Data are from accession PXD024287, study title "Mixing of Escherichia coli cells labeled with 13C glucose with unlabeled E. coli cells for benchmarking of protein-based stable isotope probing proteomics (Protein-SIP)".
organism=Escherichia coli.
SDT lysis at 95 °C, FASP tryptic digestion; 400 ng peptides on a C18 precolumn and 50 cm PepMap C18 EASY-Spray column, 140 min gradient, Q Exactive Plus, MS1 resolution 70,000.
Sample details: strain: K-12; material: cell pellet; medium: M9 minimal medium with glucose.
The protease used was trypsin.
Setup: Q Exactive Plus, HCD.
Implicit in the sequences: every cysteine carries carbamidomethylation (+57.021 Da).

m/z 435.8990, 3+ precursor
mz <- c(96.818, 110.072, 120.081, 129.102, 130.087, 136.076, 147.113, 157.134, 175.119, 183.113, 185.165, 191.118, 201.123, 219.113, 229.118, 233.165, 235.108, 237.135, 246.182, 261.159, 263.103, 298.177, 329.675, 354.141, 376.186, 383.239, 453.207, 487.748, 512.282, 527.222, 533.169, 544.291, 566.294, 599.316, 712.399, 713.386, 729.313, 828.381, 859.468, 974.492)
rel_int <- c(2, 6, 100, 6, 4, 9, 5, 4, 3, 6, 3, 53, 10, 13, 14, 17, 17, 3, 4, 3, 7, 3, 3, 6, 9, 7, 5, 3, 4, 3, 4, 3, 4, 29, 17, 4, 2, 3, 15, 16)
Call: AFIDFLSEHVK, probability 99%
PTMs: none; Monoisotopic mass: 1304.6765 Da; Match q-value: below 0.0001; Protein's organism: Escherichia coli; Neutral mass: 1304.675 Da; Order not shown by the fragments: A1-F2
Explained peaks: {"147.113": "y1", "246.182": "y2", "383.239": "y3", "512.282": "y4", "599.316": "y5", "712.399": "y6", "859.468": "y7", "974.492": "y8", "487.748": "y8^2", "544.291": "y9^2", "219.113": "b2", "129.102": "y1-18", "130.087": "y1-17", "191.118": "a2", "183.113": "int LS-18", "201.123": "int LS", "229.118": "int ID", "233.165": "int FI-28", "235.108": "int DF-28", "237.135": "int HV", "261.159": "int FI", "263.103": "int DF", "354.141": "int SEH", "376.186": "int FID", "453.207": "int SEHV", "110.072": "Imm-H", "120.081": "Imm-F"}